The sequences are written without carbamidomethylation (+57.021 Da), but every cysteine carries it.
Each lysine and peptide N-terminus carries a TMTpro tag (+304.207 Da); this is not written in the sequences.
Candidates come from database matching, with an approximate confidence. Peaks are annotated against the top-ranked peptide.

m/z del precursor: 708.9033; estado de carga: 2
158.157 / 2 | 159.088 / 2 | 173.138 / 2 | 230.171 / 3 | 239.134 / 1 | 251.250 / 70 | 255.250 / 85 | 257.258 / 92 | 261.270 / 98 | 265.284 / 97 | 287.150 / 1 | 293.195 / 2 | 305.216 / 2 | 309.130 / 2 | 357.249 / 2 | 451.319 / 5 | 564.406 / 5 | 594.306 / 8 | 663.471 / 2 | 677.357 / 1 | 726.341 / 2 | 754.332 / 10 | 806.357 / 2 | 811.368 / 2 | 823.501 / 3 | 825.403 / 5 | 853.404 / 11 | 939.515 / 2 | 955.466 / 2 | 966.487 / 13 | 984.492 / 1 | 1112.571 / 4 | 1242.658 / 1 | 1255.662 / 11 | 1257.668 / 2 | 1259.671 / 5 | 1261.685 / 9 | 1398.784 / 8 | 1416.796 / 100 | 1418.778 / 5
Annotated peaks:
451.32 y1
564.41 y2
663.47 y3
823.50 y4
594.31 b3
754.33 b4
853.40 b5
966.49 b6
726.34 a4
825.40 a5
1416.80 precursor
305.22 tag ion
Putative IDs:
1. SSDCVIK, good
Modified residues: only the fixed ones
Chemical formula: C48[13C]14H107N11[15N]4O19S
Calculated mass: 1415.7939 Da
Precursor error: -1.3 ppm
Explained intensity: 24%
Precursor neutral mass: 1415.792 Da

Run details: The sample was taken from Cricetulus griseus. Sample conditions: run type: fraction series; strain: CHO-K1 GS; material: cells; extract: tryptic peptides, high pH reversed-phase fraction; fraction: fraction 2. The proteins had been digested by trypsin. Instrument used: timsTOF Pro.